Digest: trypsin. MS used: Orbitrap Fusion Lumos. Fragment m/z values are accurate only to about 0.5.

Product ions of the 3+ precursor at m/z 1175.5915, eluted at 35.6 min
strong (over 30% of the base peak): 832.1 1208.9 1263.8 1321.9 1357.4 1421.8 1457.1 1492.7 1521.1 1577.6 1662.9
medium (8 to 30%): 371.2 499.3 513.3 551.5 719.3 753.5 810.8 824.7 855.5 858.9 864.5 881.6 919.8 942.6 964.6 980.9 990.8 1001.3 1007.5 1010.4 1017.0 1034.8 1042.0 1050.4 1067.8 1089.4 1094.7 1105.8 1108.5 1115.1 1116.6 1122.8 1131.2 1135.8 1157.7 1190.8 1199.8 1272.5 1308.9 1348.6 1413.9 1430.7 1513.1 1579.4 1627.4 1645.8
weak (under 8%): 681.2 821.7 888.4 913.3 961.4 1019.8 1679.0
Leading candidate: ALGEIGAAEAVQPLADQLDPEGDTEDLVRPHAAR
Match confidence: probable, 90%
Runners-up: none in contention
Theoretical neutral mass: 3523.7543 Da | Bond coverage: 16 of 33 | Precursor neutral mass: 3523.753 Da
Fragment annotation: y5 551.5; y8 919.8; y9 1034.8; y15 1662.9; y15^2 832.1; y18^2 1010.4; y19^2 1067.8; y23^2 1272.5; y24^2 1321.9; y24^3 881.6; y25^2 1357.4; y26^2 1421.8; y27^2 1457.1; y28^2 1492.7; y29^2 1521.1; y30^2 1577.6; b4 371.2; b20^2 980.9; b23^2 1131.2; y15-17 1645.8; y18-18^2 1001.3; b11-18 964.6; a6 513.3; a10 855.5